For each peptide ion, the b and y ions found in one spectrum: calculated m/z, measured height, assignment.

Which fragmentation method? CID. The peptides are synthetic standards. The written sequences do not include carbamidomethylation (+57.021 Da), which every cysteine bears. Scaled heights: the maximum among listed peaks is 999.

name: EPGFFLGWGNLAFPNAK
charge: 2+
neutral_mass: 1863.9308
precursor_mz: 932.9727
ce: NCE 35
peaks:
437.7427;3 y8^2
466.2534;2 y9^2
576.3140;314 y5
578.2609;29 b5
587.8038;4 y11^2
644.3458;14 y12^2
647.3511;159 y6
691.3450;78 b6
748.3665;35 b7
760.4352;86 y7
791.4142;9 y14^2
868.4514;27 y16^2
874.4781;91 y8
931.4996;7 y9
934.4457;15 b8
991.4672;20 b9
1105.5101;15 b10
1117.5789;248 y10
1174.6003;999 y11
1218.5942;44 b11
1287.6844;340 y12
1289.6313;109 b12
1434.7528;141 y13
1436.6997;212 b13
1533.7526;3 b14
1581.8213;6 y14
1638.8428;9 y15
1647.7954;5 b15
1718.8325;9 b16
1735.8955;1 y16
END

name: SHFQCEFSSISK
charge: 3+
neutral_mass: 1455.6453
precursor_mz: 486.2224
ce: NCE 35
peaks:
147.1128;17 y1
174.1181;1 y3^2
225.0982;37 b2
234.1448;70 y2
250.6162;33 b4^2
261.1501;38 y5^2
330.6316;158 b5^2
334.6843;176 y6^2
347.2289;51 y3
372.1666;85 b3
395.1529;875 b6^2
399.2056;33 y7^2
434.2609;168 y4
468.6871;802 b7^2
479.2209;138 y8^2
500.2252;260 b4
512.2031;191 b8^2
521.2930;709 y5
543.2502;33 y9^2
555.7191;33 b9^2
612.2611;81 b10^2
655.7772;86 b11^2
660.2559;84 b5
668.3614;999 y6
685.3139;7 y11^2
789.2985;158 b6
797.4039;122 y7
936.3669;17 b7
957.4346;11 y8
1023.3989;2 b8
1110.4309;2 b9
END

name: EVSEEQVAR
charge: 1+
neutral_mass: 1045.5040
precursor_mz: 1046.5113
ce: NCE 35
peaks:
316.1503;11 b3
345.2245;26 y3
445.1929;29 b4
473.2831;681 y4
574.2355;54 b5
602.3256;753 y5
702.2941;114 b6
731.3682;84 y6
801.3625;142 b7
818.4003;179 y7
872.3996;37 b8
917.4687;999 y8
END

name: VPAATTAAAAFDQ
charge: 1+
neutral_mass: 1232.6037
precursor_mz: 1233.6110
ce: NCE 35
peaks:
409.1718;13 y3
440.2504;8 b5
480.2089;18 y4
541.2980;30 b6
551.2460;19 y5
612.3351;126 b7
622.2831;51 y6
683.3723;182 b8
693.3203;50 y7
754.4094;365 b9
794.3679;63 y8
825.4465;627 b10
895.4156;50 y9
966.4527;44 y10
972.5149;579 b11
1037.4899;21 y11
1087.5419;999 b12
1134.5426;40 y12
END

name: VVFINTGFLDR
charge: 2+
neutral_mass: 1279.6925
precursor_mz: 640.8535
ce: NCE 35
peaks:
199.1441;97 b2
290.1459;66 y2
346.2125;256 b3
403.2299;131 y3
411.7089;6 y7^2
459.2966;176 b4
468.2509;7 y8^2
541.7851;999 y9^2
550.2984;124 y4
573.3395;94 b5
591.3193;60 y10^2
607.3198;323 y5
674.3872;95 b6
708.3675;267 y6
731.4086;29 b7
822.4105;799 y7
878.4771;46 b8
935.4945;339 y8
991.5612;49 b9
1082.5629;833 y9
1106.5880;38 b10
1181.6313;9 y10
END